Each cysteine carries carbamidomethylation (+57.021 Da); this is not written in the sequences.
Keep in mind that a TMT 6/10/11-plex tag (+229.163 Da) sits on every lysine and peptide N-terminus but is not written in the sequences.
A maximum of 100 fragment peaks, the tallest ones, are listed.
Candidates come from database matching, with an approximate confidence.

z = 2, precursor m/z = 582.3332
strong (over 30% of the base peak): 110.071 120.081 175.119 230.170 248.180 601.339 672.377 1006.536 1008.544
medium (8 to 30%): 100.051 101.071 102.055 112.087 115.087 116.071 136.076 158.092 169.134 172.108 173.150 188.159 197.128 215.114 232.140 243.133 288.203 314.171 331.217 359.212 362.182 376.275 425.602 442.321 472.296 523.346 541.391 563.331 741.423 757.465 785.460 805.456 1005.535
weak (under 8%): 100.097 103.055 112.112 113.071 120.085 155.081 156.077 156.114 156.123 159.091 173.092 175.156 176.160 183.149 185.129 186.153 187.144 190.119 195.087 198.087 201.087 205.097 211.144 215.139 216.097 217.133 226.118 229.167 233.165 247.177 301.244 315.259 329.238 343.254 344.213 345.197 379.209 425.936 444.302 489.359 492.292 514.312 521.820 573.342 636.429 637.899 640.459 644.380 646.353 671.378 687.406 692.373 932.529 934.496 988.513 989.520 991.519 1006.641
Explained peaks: y1 +R 175.119, y2 +G 232.140, y3 +F 379.209, y4 +I 492.292, y5 +A 563.331, y6 +E 692.373, y7 +L 805.456, b1 +E 359.212, b2 +L 472.296, b3 +E 601.339, b4 +A 672.377, b5 +I 785.460, b6 +F 932.529, y1-NH3 158.092, y2-NH3 215.114, y3-NH3 362.182, a1 331.217, a2 444.302, a3 573.342, a4 644.380, a5 757.465, int(LEA) 314.171, imm E 102.055, imm R-NH3 112.087, imm F 120.081, cleaved tag 230.170
Proposed peptide: ELEAIFGR
Reliability: 0.99
Formula: C50[13C]4H87N12[15N]O15
Theoretical neutral mass: 1162.6549 Da
Cleavages seen: 7 of 7
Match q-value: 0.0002
Neutral mass: 1162.652 Da
Order not shown by the fragments: none

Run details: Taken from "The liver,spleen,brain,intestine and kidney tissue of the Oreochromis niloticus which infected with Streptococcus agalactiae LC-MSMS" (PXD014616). Sample origin: Oreochromis niloticus niloticus. The sample: fraction: 10. The proteins underwent trypsin digestion. Setup: Q Exactive, HCD.